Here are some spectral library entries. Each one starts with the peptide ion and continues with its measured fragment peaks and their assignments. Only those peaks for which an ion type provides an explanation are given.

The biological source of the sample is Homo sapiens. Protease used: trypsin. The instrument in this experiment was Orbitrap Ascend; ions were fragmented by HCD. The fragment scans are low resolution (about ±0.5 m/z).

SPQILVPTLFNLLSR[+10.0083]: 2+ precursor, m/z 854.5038
157.09  8 (a2)
185.08  17 (y1 or b2)
313.07  8 (b3)
385.25  9 (y3)
398.27  7 (a4)
426.21  20 (b4)
480.27  10 (y4-H2O)
511.30  11 (a5)
521.32  7 (b5-H2O)
539.31  24 (b5)
540.24  9 (b5 M+1)
595.36  8 (y5-NH3)
610.44  9 (a6)
698.47  9 (y12^2)
836.56  7 (b8)
1070.64  100 (y9)
1151.64  20 (y10-H2O)
1169.68  30 (y10)
1282.80  30 (y11)
Confidence: 0.99

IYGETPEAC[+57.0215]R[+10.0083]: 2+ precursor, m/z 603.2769
136.09  29 (imm Y)
167.13  9 (y1-H2O)
185.11  6 (y1)
249.07  36 (a2)
277.11  9 (b2)
321.68  6 (y5^2)
334.11  4 (b3)
345.18  4 (y2)
416.19  9 (y3)
546.22  3 (b5-H2O)
624.38  3 (y5-H2O)
642.35  45 (y5)
743.36  30 (y6)
744.28  4 (y6 M+1)
872.45  7 (y7)
911.46  6 (y8-H2O)
929.44  100 (y8)
1092.54  26 (y9)
Confidence: 0.99

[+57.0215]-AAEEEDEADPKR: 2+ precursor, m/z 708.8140
172.03  60 (a2)
175.15  23 (y1)
329.04  37 (b3)
400.30  84 (y3)
515.33  18 (y4)
586.33  26 (y5)
609.29  16 (y10^2)
699.75  98 (precursor-H2O^2)
715.37  15 (y6)
831.42  15 (b7)
999.30  18 (b9-H2O)
1088.50  50 (y9)
1217.55  100 (y10)
1288.49  19 (y11)
Confidence: 0.90

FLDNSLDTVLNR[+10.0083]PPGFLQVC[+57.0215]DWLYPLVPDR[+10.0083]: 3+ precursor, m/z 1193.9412
185.09  24 (y1)
397.26  51 (y3)
688.50  14 (y6-H2O)
706.53  92 (y6)
707.48  49 (y6 M+1)
869.56  41 (y7)
870.41  19 (y7 M+1)
890.02  14 (b16-H2O^2)
982.54  23 (y8)
1091.63  42 (y18^2)
1168.74  53 (y9)
1174.77  19 (y19^2)
1231.71  43 (y20^2)
1288.16  100 (y21^2)
1337.84  31 (y22^2)
1388.26  49 (y23^2)
1398.70  21 (b12)
1426.77  21 (y11-NH3)
1427.72  19 (y11-NH3 M+1)
1443.71  23 (y11)
1445.71  60 (y24^2)
1502.44  56 (y25^2)
1542.83  18 (y12)
1603.04  18 (y27^2)
Confidence: 0.99

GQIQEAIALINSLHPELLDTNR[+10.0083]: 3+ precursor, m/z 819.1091
169.12  32 (b2-NH3)
185.09  30 (y1)
299.17  26 (y2 or b3)
409.19  16 (b4-H2O)
628.27  15 (y5)
722.40  29 (b7-H2O)
822.93  21 (y14^2)
915.16  22 (y16^2)
950.50  23 (y17^2 or y8-NH3)
967.55  100 (y8)
1015.11  28 (y18^2)
1079.33  24 (y19^2 or b20^2)
1104.66  42 (y9)
1135.61  19 (y20^2)
Confidence: 0.99

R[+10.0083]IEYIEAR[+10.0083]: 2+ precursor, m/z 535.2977
136.07  13 (imm Y)
185.09  44 (y1)
238.14  14 (y2-H2O)
252.18  11 (a2)
256.12  72 (y2)
526.35  100 (precursor-H2O^2)
554.31  14 (b4-H2O)
572.29  14 (b4)
685.39  31 (b5)
814.43  66 (b6)
815.30  12 (b6 M+1)
885.54  33 (b7)
903.53  28 (y7)
Confidence: 0.99